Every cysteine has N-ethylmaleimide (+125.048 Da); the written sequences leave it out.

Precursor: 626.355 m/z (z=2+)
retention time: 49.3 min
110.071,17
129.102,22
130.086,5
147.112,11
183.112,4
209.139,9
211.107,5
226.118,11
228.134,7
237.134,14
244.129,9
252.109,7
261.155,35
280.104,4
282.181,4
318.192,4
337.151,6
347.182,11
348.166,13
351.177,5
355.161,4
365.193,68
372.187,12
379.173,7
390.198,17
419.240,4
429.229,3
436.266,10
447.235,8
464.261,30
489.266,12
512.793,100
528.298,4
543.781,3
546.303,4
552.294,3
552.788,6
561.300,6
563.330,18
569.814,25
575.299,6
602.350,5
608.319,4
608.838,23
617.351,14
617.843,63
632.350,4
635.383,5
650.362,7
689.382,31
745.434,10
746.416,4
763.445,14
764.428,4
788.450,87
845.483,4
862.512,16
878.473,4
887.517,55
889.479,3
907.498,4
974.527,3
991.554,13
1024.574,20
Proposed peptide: LNHVVSLVENK (confidence 0.99)
Modifications: none
Elemental formula: C55H94N16O17
Monoisotopic mass: 1250.6983 Da
Share of listed intensity explained: 88%
Precursor neutral mass: 1250.695 Da
Cleavage: one end was not made by the enzyme
Residues the ladder does not order: none
Explained peaks:
110.071,imm H
129.102,y1-18
130.086,y1-17
147.112,y1
209.139,internal HV-28
211.107,b2-17
228.134,b2
237.134,internal HV
244.129,y2-17
252.109,internal NH
261.155,y2
347.182,b3-18
348.166,b3-17
351.177,internal NHV
365.193,b3
372.187,y3-18
390.198,y3
436.266,a4
447.235,b4-17
464.261,b4
489.266,y4
512.793,y9^2+
546.303,b5-17
561.300,y10-17^2+
563.330,b5
569.814,y10^2+
602.350,y5
617.351,precursor-18^2+
617.843,precursor-17^2+
632.350,b6-18
650.362,b6
689.382,y6
745.434,b7-18
746.416,b7-17
763.445,b7
788.450,y7
845.483,b8-17
862.512,b8
887.517,y8
974.527,b9-17
991.554,b9
1024.574,y9

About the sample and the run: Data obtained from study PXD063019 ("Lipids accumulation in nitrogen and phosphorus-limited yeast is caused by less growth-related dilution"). Species listed for the study: Yarrowia lipolytica and Rhodotorula toruloides. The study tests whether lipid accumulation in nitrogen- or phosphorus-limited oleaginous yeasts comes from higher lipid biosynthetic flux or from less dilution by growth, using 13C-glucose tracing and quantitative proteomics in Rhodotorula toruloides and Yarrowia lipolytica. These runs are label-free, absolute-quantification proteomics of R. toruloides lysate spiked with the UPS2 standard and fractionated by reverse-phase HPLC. Experimental condition: strain: IFO0880; material: cells; method: label-free data-dependent acquisition, Orbitrap Fusion Lumos. Cleavage enzyme: trypsin. Fragmentation: HCD.